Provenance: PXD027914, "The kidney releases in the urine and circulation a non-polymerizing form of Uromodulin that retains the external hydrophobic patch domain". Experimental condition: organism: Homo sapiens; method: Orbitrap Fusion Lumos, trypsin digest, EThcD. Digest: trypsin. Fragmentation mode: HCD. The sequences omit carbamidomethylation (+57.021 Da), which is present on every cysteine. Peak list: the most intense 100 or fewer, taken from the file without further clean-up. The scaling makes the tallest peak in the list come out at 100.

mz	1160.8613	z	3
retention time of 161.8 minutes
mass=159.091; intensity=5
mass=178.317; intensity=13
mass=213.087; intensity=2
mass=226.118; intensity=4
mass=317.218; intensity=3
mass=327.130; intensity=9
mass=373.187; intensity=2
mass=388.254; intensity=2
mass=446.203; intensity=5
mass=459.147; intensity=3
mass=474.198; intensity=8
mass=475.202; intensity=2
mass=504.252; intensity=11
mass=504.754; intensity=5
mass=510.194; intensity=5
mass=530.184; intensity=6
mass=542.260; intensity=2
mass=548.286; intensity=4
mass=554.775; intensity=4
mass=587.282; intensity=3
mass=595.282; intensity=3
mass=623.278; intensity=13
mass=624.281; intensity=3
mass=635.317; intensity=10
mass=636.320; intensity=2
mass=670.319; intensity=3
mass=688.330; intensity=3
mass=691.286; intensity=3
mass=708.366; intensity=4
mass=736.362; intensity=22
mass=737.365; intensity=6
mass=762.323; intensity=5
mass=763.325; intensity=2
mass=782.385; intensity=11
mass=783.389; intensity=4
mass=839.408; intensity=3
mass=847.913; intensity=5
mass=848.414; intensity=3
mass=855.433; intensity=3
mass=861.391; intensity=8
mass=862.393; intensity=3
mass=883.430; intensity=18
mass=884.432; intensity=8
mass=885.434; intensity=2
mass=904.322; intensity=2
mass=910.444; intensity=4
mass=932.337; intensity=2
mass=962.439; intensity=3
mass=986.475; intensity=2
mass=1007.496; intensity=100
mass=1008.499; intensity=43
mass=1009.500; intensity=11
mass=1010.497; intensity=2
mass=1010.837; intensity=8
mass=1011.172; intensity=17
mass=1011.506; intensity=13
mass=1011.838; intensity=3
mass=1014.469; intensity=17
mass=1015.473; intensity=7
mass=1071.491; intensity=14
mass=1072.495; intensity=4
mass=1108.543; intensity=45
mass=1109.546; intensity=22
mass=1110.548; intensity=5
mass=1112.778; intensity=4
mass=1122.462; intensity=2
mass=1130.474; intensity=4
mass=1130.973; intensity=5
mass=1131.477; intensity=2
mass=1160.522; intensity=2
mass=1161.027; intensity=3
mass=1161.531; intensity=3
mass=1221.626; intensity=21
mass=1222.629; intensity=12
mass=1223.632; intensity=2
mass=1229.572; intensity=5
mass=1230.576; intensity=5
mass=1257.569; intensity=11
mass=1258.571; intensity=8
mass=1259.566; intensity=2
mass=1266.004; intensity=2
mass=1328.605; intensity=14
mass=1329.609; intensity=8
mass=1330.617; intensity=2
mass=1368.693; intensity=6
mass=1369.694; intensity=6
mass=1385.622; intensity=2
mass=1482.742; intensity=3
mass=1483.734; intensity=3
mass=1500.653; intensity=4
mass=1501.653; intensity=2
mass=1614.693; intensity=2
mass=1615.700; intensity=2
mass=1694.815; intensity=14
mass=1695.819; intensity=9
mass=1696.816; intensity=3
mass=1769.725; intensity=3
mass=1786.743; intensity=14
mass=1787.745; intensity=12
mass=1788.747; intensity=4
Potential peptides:
  AGEHDLLFMGWAGDNGDPDNFLTPQFSCAAVK, probability 0.75
  AGEHDILFMGWAGDNGDPDNFLTPQFSCAAVK, probability 0.25
Observed mass: 3479.562 Da
Fragment ions under the best match: y9 at 1007.496, y10 at 1108.543, y9+i at 1008.499, y10+i at 1109.546, b7 at 736.362, y11 at 1221.626, b8 at 883.430, b9 at 1014.469, b10 at 1071.491, b17 at 1786.743, y15 at 1694.815, b12 at 1328.605, b6 at 623.278, y11+i at 1222.629, b17+i at 1787.745, b11 at 1257.569, y9+2i at 1009.500, y9²⁺ at 504.252, y7 at 782.385, y6 at 635.317, y15+i at 1695.819, PDN internal at 327.130, b8+i at 884.432, PDNF internal at 474.198, b12+i at 1329.609, b11+i at 1258.571, b9+i at 1015.473, y12+i at 1369.694, y12 at 1368.693, b7+i at 737.365, b5 at 510.194, y15²⁺ at 847.913, y9²⁺+i at 504.754, b21²⁺+i at 1130.973, a11 at 1229.572, imm. W at 159.091, a11+i at 1230.576, y10+2i at 1110.548, y5 at 548.286, PQ internal at 226.118, b17+2i at 1788.747, y7+i at 783.389, b10+i at 1072.495, y10²⁺ at 554.775, a7 at 708.366, b21²⁺ at 1130.474, y8 at 910.444, b14 at 1500.653, y15+2i at 1696.816, y13 at 1482.742, PDNFL internal at 587.282, PDNFLT internal at 688.330, a6 at 595.282, b17-NH3 at 1769.725, b6+i at 624.281, y3 at 317.218, a8 at 855.433, y15²⁺+i at 848.414, y13+i at 1483.734, PQFSCA internal at 691.286, b14+i at 1501.653, y11+2i at 1223.632, y6+i at 636.320, b12+2i at 1330.617, PQF internal at 373.187, a9 at 986.475, y4 at 388.254, b15+i at 1615.700, b15 at 1614.693, y9+3i at 1010.497, b13 at 1385.622, DP internal at 213.087, b11+2i at 1259.566, b21²⁺+2i at 1131.477, b8+2i at 885.434, PDNF internal+i at 475.202